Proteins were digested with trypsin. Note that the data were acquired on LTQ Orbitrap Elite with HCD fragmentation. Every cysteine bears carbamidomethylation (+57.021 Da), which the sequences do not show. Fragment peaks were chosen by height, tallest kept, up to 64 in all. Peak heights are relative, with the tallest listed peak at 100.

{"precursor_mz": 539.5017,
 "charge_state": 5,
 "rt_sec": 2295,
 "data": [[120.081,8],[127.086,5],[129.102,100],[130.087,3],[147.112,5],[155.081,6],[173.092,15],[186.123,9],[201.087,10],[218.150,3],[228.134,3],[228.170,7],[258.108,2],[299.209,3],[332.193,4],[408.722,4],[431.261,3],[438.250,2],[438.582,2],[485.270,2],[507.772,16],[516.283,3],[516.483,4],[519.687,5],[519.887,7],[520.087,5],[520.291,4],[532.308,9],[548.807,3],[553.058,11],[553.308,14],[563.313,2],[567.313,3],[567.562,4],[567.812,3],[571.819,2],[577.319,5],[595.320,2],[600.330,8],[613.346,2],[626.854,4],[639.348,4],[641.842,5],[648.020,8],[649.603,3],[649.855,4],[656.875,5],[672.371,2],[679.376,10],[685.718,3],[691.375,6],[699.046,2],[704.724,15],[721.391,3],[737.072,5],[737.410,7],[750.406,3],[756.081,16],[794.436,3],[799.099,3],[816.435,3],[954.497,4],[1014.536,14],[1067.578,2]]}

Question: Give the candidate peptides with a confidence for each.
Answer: VKAEGPGLSRTGVELGKPTHFTVNAK
How sure: 99%

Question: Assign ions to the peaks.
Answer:
147.112 y1+ +K
218.150 y2+ +A
332.193 y3+ +N
431.261 y4+ +V
532.308 y5+ +T
679.376 y6+ +F
816.435 y7+ +H
408.722 y7++
1014.536 y9+ +PT
507.772 y9++
571.819 y10++ +K
600.330 y11++ +G
656.875 y12++ +L
438.250 y12+++
721.391 y13++ +E
648.020 y18+++
685.718 y19+++ +L
704.724 y20+++ +G
737.072 y21+++ +P
756.081 y22+++ +G
799.099 y23+++ +E
519.687 y25^5 +KA
228.170 b2+ +VK
299.209 b3+ +A
485.270 b5+ +EG
639.348 b7+ +PG
548.807 b11++
577.319 b12++ +G
626.854 b13++ +V
691.375 b14++ +E
672.371 b20+++
129.102 y1-H2O+
130.087 y1-NH3+
127.086 GP-CO internal
155.081 GP internal
173.092 AE-CO internal
186.123 GK internal
201.087 AE internal
258.108 AEG internal
120.081 imm. F
438.582 y12+++ iso1
519.887 y25^5 iso1
520.087 y25^5 iso2
520.291 y25^5 iso3
737.410 y21+++ iso1